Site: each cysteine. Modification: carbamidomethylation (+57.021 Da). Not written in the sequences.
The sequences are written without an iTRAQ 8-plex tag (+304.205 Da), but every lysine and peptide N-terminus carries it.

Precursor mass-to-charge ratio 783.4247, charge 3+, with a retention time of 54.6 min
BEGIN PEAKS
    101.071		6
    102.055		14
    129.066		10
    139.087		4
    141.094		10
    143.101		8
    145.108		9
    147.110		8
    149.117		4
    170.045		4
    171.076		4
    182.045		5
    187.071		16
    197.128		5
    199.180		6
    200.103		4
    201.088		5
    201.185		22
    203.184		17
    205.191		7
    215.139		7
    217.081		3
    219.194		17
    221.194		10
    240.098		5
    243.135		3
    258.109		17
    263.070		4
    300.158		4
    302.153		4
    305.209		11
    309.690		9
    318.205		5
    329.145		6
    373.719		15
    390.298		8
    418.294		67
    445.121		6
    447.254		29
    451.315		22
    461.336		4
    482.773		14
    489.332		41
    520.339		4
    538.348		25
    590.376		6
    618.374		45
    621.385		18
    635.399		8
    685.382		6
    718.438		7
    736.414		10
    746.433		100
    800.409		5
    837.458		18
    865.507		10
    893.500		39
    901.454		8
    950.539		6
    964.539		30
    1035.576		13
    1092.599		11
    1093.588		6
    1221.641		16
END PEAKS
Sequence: LAEQFAAGEIITDM[Oxidation]SK (high, 99%)
Theoretical neutral mass: 2347.2555 Da
Mass error: -1.4 ppm
Bond coverage: 14 of 15
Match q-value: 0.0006
Assignments: {"451.315": "y1", "538.348": "y2", "685.382": "y3", "800.409": "y4", "901.454": "y5", "418.294": "b1", "489.332": "b2", "618.374": "b3", "746.433": "b4", "893.500": "b5", "964.539": "b6", "1035.576": "b7", "1092.599": "b8", "1221.641": "b9", "520.339": "y2-H2O", "621.385": "y3-CH4SO", "736.414": "y4-CH4SO", "837.458": "y5-CH4SO", "950.539": "y6-CH4SO", "390.298": "a1", "461.336": "a2", "590.376": "a3", "718.438": "a4", "865.507": "a5", "129.066": "internal-AG", "187.071": "internal-GE", "197.128": "internal-IT-H2O", "200.103": "internal-AAG", "201.088": "internal-AE", "215.139": "internal-IT", "217.081": "internal-TD", "240.098": "internal-EQ-H2O", "243.135": "internal-EI", "258.109": "internal-EQ", "263.070": "internal-DM[Oxidation]", "300.158": "internal-GEI", "329.145": "internal-AEQ", "101.071": "immonium Q", "102.055": "immonium E", "305.209": "cleaved tag", "1093.588": "b8 isotope"}

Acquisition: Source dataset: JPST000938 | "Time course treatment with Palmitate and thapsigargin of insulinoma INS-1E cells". Taxon: Rattus rattus. Experimental condition: material: INS-1E insulinoma cells; strain: INS-1E. Digestion enzyme: trypsin. Instrument: LTQ Orbitrap Velos, HCD.